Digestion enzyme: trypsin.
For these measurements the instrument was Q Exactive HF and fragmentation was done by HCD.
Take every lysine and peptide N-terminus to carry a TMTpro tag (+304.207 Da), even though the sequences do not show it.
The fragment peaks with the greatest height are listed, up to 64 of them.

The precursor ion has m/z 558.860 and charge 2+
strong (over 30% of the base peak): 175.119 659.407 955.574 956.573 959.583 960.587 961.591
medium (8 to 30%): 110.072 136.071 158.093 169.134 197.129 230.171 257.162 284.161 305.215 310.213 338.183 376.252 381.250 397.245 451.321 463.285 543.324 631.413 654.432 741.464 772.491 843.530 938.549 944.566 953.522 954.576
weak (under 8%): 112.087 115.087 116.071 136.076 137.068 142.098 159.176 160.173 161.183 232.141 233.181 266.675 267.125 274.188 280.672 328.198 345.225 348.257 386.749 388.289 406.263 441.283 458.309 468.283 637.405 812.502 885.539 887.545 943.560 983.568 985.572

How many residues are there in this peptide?
The peptide is 8 residues long.

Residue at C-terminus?
Arginine, R.

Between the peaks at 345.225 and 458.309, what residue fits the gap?
Between the peaks lies a gap of 113.084, matching leucine or isoleucine (L/I), for which the residue mass is 113.084.

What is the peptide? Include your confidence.
1. ASPVLAVR (very high)

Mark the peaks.
112.09 -> imm. R-NH3, 158.09 -> y1-NH3, 175.12 -> y1, 257.16 -> y2-NH3, 274.19 -> y2, 284.16 -> internal SPV, 305.22 -> tag ion, 310.21 -> internal PVL, 328.20 -> y3-NH3, 345.23 -> y3, 348.26 -> a1, 376.25 -> b1, 381.25 -> internal PVLA, 397.25 -> internal SPVL, 441.28 -> y4-NH3, 458.31 -> y4, 463.29 -> b2, 631.41 -> a4, 637.41 -> y6-NH3, 654.43 -> y6, 659.41 -> b4, 741.46 -> y7, 772.49 -> b5, 843.53 -> b6